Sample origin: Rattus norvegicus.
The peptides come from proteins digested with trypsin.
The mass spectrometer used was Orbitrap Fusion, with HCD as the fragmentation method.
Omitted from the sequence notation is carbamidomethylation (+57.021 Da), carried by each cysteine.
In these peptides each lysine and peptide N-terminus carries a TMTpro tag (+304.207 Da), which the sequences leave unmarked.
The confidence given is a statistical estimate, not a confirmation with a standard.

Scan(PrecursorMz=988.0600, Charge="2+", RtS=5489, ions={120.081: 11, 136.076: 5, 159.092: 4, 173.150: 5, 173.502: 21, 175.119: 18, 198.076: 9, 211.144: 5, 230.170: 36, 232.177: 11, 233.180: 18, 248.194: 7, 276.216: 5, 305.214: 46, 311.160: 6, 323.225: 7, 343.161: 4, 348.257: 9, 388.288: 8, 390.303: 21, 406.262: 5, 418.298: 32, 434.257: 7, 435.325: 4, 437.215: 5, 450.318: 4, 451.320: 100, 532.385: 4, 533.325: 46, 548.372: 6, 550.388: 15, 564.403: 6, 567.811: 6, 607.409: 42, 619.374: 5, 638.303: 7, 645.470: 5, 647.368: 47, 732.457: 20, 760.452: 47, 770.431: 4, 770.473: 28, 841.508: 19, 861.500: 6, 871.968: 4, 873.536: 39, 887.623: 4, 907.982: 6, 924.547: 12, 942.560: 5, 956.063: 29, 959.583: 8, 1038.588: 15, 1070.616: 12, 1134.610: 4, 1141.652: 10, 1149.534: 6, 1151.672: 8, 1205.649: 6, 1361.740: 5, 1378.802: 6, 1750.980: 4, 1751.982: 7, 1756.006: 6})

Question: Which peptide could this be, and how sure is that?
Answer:
1. LDNLLNM[Oxidation]AYGVK, probability 99%

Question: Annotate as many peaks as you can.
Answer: 136.076: Y immonium | 305.214: intact tag | 343.161: int DNL | 390.303: a1 | 418.298: b1 | 451.320: y1 | 533.325: b2 | 550.388: y2 | 607.409: y3 | 619.374: a3 | 647.368: b3 | 732.457: a4 | 760.452: b4 | 770.473: y4 | 841.508: y5 | 873.536: b5 | 924.547: y6-CH4SO | 956.063: p-CH4SO^2 | 1038.588: y7-CH4SO | 1070.616: b7-CH4SO | 1134.610: b7 | 1141.652: b8-CH4SO | 1151.672: y8-CH4SO | 1205.649: b8 | 1361.740: b10-CH4SO | 1378.802: y10-CH4SO

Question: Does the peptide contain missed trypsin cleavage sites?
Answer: None present.

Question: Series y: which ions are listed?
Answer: y1, y2, y3, y4 and y5.

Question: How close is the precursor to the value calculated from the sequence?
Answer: Error -2.6 ppm vs. calculated m/z 988.0625.

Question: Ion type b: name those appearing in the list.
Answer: b1, b2, b3, b4, b5, b7 and b8.